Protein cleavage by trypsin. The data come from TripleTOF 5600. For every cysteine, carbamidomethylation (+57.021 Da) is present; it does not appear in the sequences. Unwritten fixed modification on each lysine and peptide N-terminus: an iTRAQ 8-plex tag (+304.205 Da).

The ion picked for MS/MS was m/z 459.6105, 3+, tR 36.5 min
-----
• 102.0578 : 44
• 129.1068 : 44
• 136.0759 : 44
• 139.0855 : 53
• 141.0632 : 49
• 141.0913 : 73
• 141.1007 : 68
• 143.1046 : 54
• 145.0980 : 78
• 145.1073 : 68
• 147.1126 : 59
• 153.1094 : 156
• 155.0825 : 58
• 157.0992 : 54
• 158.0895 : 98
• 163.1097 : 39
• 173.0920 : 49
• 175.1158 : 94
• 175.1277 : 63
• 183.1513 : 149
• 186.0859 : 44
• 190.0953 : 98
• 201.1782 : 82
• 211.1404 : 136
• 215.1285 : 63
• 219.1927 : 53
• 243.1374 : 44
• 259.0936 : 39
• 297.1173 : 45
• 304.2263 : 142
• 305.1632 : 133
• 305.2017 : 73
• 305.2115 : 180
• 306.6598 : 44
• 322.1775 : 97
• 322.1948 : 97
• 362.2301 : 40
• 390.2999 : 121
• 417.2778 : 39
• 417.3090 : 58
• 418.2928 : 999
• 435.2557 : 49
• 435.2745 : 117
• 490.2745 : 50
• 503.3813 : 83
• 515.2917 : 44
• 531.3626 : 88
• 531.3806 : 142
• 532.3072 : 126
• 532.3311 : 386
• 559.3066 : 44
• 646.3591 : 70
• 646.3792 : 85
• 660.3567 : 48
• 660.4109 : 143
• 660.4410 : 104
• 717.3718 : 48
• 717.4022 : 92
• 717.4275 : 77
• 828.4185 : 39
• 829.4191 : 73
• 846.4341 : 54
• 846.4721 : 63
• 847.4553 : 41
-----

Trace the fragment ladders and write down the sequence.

The precursor ion (m/z 459.6105, charge 3+) has a neutral mass of 1375.810 Da.

From a start of water plus a proton (19.018), the y ions read from the C-terminal end:
y1 175.1158: +156.0980 = R
y2 322.1948: +147.0790 = F
y3 435.2745: +113.0797 = L/I
y4 532.3311: +97.0566 = P
y5 646.3591: +114.0280 = N
y6 717.4022: +71.0431 = A
y7 846.4341: +129.0319 = E
From the last y ion to the whole peptide (MH+): 530.38 = a gap consistent with L/I + L/I, after taking off the terminal +304.21

From the N-terminus, the b series, with one proton (1.007) as its origin:
b1 418.2928: +417.2855 = L/I with the terminal +304.21
b2 531.3806: +113.0878 = L/I
b3 660.4109: +129.0303 = E

The matched sequence, LIEANPLFR, has a theoretical mass of 1375.813 Da. These steps cannot tell L from I.

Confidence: firm, 99%
Peak labels: [(175.1158, "y(1)"), (322.1948, "y(2)"), (435.2745, "y(3)"), (532.3311, "y(4)"), (646.3591, "y(5)"), (717.4022, "y(6)"), (846.4341, "y(7)"), (418.2928, "b(1)"), (531.3806, "b(2)"), (660.4109, "b(3)"), (158.0895, "y(1)-NH3"), (305.1632, "y(2)-NH3"), (515.2917, "y(4)-NH3"), (828.4185, "y(7)-H2O"), (829.4191, "y(7)-NH3"), (390.2999, "a(1)"), (503.3813, "a(2)"), (183.1513, "internal PL-CO"), (186.0859, "internal AN"), (211.1404, "internal PL"), (305.2115, "whole tag")]